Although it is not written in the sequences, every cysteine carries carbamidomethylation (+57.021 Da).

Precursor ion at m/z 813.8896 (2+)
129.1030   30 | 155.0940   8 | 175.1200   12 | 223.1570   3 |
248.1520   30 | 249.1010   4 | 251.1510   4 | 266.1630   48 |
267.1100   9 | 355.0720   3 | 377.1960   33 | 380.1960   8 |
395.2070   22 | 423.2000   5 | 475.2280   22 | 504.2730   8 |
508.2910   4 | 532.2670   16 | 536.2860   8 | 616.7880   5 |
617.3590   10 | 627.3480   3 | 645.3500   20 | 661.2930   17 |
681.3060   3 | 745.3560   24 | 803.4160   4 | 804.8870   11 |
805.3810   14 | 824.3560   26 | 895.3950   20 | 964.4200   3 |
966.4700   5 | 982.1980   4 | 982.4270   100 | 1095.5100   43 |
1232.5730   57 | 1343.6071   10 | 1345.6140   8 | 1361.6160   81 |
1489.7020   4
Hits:
#1 HKEHISAYGEGNER (0.99)
Modifications: none
Calculated mass: 1625.7546 Da
Mass error: +6.2 ppm
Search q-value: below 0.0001
Observed mass: 1625.765 Da
Stretches of unproven order: G9-E10, G11-E13
Peak annotations:
175.1200	y1
223.1570	int(HI-28)
248.1520	b2-18
249.1010	int(EH-18)
251.1510	int(HI)
266.1630	b2
267.1100	int(EH)
377.1960	b3-18
380.1960	int(EHI)
395.2070	b3
475.2280	y4
504.2730	a4
508.2910	int(KEHI)
532.2670	b4
616.7880	y11^2
617.3590	a5
645.3500	b5
661.2930	y6
681.3060	y12^2
745.3560	y13^2
803.4160	b7
804.8870	p-18^2
805.3810	p-17^2
824.3560	y7
895.3950	y8
964.4200	y9-18
982.4270	y9
1095.5100	y10
1232.5730	y11
1343.6071	y12-18
1361.6160	y12
1489.7020	y13

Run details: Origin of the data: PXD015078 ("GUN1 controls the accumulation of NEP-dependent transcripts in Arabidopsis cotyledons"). In terms of species, the sample is from Arabidopsis thaliana. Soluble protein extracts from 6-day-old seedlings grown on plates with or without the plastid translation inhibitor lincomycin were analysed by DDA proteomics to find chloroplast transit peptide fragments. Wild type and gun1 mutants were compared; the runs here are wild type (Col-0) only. Protease used: trypsin. Instrument used: Q Exactive.